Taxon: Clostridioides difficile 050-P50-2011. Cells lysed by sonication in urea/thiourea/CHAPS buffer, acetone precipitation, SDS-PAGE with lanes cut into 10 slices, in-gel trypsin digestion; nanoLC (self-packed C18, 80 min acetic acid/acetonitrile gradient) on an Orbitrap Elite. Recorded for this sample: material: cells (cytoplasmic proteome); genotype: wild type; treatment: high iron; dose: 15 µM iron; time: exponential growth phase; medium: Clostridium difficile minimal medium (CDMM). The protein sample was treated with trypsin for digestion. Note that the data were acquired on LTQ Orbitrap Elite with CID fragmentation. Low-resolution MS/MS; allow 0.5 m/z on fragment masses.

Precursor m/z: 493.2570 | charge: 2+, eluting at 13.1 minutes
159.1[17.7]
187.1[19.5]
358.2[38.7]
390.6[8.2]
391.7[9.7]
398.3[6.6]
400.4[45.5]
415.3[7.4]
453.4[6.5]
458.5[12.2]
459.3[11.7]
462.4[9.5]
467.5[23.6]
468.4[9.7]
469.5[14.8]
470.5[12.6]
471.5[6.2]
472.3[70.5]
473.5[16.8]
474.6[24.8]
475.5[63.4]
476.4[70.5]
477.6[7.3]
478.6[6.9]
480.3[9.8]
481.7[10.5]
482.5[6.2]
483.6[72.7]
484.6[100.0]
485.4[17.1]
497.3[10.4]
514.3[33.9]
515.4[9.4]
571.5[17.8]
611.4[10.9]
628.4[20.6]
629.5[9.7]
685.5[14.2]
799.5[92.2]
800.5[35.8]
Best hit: SVNNVNPNK
Conf.: 0.99
Intensity explained: 58%
Cleavages seen: 5 of 8
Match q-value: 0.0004
Peak identities: a2 = 159.1, b2 = 187.1, y3 = 358.2, b4-NH3 = 398.3, y7++ = 400.4, b4 = 415.3, y4 = 472.3, y4 M+1 = 473.5, prec-H2O++ = 484.6, b5-NH3 = 497.3, b5 = 514.3, b5 M+1 = 515.4, y5 = 571.5, b6-NH3 = 611.4, b6 = 628.4, b6 M+1 = 629.5, y6 = 685.5, y7 = 799.5, y7 M+1 = 800.5